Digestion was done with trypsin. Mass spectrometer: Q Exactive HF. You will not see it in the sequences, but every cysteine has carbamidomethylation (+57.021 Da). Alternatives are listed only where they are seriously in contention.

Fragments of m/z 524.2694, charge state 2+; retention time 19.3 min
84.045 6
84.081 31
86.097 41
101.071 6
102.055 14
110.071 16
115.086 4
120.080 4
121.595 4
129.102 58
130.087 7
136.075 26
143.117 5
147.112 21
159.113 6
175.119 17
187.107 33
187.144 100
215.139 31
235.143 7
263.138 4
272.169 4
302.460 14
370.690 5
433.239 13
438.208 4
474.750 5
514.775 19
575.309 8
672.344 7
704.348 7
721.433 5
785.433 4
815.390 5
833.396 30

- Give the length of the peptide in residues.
  It has 10 residues.

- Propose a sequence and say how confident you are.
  {"TLEEAATNAK": 0.99}

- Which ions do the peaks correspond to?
  imm(E-H2O): 84.045
imm(K-NH3): 84.081
imm(L/I): 86.097
imm(E): 102.055
y_1-H2O: 129.102
y_1-NH3: 130.087
y_1: 147.112
a_2: 187.144
b_2: 215.139
y_4: 433.239
y_6: 575.309
y_7: 704.348
y_8-H2O: 815.390
y_8: 833.396

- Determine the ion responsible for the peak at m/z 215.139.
  m/z 215.139 is assigned as b_2, that is, the first 2 residues (TL), charge 1+.